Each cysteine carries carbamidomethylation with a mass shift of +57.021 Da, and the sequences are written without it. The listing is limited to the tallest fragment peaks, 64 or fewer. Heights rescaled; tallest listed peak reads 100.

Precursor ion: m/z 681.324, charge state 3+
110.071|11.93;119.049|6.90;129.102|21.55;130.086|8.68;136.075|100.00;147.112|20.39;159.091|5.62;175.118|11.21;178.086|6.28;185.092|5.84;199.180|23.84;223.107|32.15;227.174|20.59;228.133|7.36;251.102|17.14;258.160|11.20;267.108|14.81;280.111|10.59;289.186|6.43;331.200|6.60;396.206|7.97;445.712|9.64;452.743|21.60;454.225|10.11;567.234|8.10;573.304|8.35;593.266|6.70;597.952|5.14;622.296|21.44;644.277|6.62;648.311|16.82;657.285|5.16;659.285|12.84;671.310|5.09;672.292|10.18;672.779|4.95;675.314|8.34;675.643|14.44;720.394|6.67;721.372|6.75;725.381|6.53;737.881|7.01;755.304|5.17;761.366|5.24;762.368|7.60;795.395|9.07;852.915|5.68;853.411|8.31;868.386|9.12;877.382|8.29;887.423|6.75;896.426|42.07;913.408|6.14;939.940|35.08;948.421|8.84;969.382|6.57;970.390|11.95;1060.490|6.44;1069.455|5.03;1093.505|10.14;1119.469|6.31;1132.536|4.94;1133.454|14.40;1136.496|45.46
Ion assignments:
129.102  y1-H2O
130.086  y1-NH3
136.075  immonium Y
147.112  y1
223.107  a2
251.102  b2
289.186  y3
573.304  y10++
597.952  y16+++
675.314  prec-H2O+++
675.643  prec-NH3+++
737.881  y13++
795.395  y14++
852.915  y15++
853.411  y15++ M+1
877.382  b15++
887.423  y16-H2O++
896.426  y16++
939.940  y17++
948.421  b17++
Candidate: YSSDDTLDRISDRNDAAK
Confidence in the match: probable
Mods: none
Matched intensity: 45%
Bonds covered: 8 of 17
Source protein: Sciellin (SCEL, O95171)
Location: 89-106
Species: Homo sapiens
Precursor neutral mass: 2040.950 Da
Residues whose order the peaks leave open: T6-D8, R9-D15

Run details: The sample analysed here came from Homo sapiens. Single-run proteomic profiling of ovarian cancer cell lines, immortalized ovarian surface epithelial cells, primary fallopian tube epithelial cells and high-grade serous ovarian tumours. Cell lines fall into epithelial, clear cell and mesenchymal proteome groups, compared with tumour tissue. Sample details: material: primary fallopian tube epithelial cells. Protease: trypsin. Fragmentation by HCD.